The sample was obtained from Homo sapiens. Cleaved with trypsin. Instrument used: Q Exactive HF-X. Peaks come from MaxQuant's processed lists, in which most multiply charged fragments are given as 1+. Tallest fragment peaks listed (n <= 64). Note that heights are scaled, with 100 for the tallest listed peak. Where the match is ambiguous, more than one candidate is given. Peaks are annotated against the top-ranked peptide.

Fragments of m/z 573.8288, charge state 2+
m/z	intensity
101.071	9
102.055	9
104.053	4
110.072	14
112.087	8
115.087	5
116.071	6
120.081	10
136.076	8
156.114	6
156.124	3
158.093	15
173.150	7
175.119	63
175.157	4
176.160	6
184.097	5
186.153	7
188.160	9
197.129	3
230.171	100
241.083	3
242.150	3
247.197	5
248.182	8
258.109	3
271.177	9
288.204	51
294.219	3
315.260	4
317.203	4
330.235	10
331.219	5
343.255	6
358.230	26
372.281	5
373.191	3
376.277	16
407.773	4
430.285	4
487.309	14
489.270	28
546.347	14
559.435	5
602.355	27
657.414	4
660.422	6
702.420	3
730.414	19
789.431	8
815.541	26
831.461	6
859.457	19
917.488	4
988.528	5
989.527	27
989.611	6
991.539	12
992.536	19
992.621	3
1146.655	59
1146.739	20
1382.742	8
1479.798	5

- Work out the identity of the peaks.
  * 101.07 = imm Q
* 102.06 = imm E
* 104.05 = imm M
* 112.09 = imm R-NH3
* 158.09 = y1-NH3
* 175.12 = y1
* 230.17 = cleaved tag
* 271.18 = y2-NH3
* 288.20 = y2
* 330.24 = a1
* 358.23 = b1
* 373.19 = int. MLQ
* 489.27 = b2
* 602.36 = b3
* 702.42 = a4
* 730.41 = b4
* 789.43 = y6
* 831.46 = a5
* 859.46 = b5
* 1146.66 = prec

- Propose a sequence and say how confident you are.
  [+229.1629]-QMLQEIR - highly likely